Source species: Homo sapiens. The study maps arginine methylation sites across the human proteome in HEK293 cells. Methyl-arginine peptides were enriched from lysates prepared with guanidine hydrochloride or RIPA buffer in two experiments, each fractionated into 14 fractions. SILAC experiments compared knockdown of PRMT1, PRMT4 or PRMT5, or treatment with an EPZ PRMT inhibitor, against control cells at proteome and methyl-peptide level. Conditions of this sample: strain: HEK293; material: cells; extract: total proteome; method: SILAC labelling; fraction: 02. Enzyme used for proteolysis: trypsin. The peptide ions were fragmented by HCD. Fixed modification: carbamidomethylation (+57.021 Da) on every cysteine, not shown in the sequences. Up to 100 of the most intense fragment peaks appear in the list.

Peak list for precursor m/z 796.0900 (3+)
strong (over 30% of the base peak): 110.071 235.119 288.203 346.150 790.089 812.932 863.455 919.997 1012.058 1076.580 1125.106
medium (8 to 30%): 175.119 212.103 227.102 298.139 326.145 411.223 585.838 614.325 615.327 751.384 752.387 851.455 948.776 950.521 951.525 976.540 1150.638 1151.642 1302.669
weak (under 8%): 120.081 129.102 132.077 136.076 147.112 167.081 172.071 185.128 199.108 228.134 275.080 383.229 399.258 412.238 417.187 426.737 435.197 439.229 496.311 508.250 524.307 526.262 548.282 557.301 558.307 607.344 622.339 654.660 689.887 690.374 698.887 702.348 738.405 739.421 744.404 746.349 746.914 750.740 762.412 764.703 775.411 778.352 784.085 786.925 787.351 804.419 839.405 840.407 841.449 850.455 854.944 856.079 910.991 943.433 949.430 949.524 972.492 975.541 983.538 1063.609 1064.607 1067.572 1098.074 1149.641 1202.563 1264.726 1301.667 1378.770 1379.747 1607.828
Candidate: HPEAILTPMPEGLSQQQVVRR (secure)
Chemical formula: C103H172N32O31S
Precursor error: -4.4 ppm
Intensity explained: 60%
Protein: Rho guanine nucleotide exchange factor 10 (ARHGEF10, O15013)
What each peak is:
  790.089 parent-H2O+++
  1012.058 y18++
  110.071 Imm-H
  812.932 y14++
  235.119 b2
  1076.580 y19++
  919.997 y16++
  1125.106 y20++
  346.150 b3-H2O
  863.455 y15++
  976.540 y17++
  298.139 PEA internal
  175.119 y1
  227.102 PE internal
  585.838 y10++
  411.223 PEAI internal
  698.887 y12++
  744.404 b7-H2O
  690.374 y12-NH3++
  199.108 TP internal
  399.258 AILT internal
  1067.572 y19-H2O++
  185.128 AI internal
  972.492 b9-H2O
  1379.747 y12-NH3
  841.449 b8-H2O
  804.419 y14-NH3++
  983.538 y8-NH3
  910.991 y16-H2O++
  1607.828 y14-NH3
  854.944 y15-NH3++
  524.307 PEAIL internal
  1098.074 b20-NH3++
  417.187 b4-H2O
  435.197 b4
  548.282 b5
  762.412 b7
  228.134 QV internal